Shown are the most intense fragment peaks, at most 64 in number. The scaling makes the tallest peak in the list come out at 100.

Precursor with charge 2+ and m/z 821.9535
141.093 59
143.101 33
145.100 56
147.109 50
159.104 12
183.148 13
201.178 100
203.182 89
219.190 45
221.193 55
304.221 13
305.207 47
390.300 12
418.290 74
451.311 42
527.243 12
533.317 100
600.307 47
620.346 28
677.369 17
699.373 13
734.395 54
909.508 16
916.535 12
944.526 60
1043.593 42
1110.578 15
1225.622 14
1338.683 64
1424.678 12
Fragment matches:
mz,ion
451.311,y1 +K[+304.2054]
600.307,y2 +C[+45.9877]
699.373,y3 +V
909.508,y5 +PL
1110.578,y8 +SGG
418.290,b1 +[+304.2054]-I
533.317,b2 +D
620.346,b3 +S
677.369,b4 +G
734.395,b5 +G
944.526,b7 +PL
1043.593,b8 +V
390.300,a1
305.207,intact tag
Match: [+304.2054]-IDSGGPLVC[+45.9877]K[+304.2054] (secure, 99%)
Mods: an iTRAQ 8-plex tag on the N-terminus, methylthio (MMTS) blocking on C9 and an iTRAQ 8-plex tag on K10
Theoretical neutral mass: 1641.9044 Da
Mass error: -7.2 ppm
Intensity explained: 47%
Bond coverage: 8 of 9
Stretches of unproven order: P6-L7

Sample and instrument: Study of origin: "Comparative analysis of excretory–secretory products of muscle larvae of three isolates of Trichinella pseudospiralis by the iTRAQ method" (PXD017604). The sample comes from Trichinella pseudospiralis. Experimental condition: material: excretory-secretory products of muscle larvae; time: muscle larva stage; isolates mixed: USA, Australia, Russia (2 channels each). Proteins were subjected to digestion with trypsin. What were the spectra measured on? Q Exactive.